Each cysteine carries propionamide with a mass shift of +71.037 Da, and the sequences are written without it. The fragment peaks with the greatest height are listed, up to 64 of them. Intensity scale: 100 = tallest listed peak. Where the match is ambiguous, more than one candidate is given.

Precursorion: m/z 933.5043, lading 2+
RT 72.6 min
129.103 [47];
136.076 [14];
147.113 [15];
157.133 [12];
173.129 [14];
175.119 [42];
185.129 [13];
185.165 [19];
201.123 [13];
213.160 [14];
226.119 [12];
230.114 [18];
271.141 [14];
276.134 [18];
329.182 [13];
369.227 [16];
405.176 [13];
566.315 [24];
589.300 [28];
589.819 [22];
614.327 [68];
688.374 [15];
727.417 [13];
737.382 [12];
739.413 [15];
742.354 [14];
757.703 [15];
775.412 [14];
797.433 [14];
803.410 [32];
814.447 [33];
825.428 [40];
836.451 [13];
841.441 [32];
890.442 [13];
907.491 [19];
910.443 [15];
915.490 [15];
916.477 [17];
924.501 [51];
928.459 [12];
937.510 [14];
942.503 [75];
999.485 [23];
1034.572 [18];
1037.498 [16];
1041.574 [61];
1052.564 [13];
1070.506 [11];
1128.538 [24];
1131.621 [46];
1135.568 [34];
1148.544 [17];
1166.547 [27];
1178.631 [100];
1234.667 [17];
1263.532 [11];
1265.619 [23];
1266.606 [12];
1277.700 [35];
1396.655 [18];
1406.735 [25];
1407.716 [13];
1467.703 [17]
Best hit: AIFQEVHVQSLPQVDR
ID confidence: near certain, 99%
PTMs: none; Chemical formula: C83H132N24O25; Calculated mass: 1864.9795 Da; Precursor mass error: +7.8 ppm; Intensity explained: 53%; Bond coverage: 10 of 15; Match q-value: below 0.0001; Source protein: MMS19 nucleotide excision repair protein homolog (MMS19, Q96T76); Position in protein: 133-148; Organism: Homo sapiens; Observed mass: 1864.994 Da; Order not shown by the fragments: A1-I2, F3-Q4, P12-D15
Annotation: 175.12 is y1, 614.33 is y5, 727.42 is y6, 814.45 is y7, 942.50 is y8, 1041.57 is y9, 1178.63 is y10, 589.82 is y10++, 1277.70 is y11, 1406.74 is y12, 841.44 is y14++, 185.13 is b2, 589.30 is b5, 688.37 is b6, 825.43 is b7, 924.50 is b8, 1052.56 is b9, 1234.67 is b11-H2O, 157.13 is a2, 797.43 is a7, 173.13 is int SL-CO, 201.12 is int SL, 226.12 is int PQ, 276.13 is int FQ, 329.18 is int QSL, 405.18 is int FQE

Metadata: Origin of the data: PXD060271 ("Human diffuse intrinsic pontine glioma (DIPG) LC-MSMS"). Sample origin: Homo sapiens. Peptides were generated by digestion with trypsin. Note that the data were acquired on Q Exactive HF with HCD fragmentation.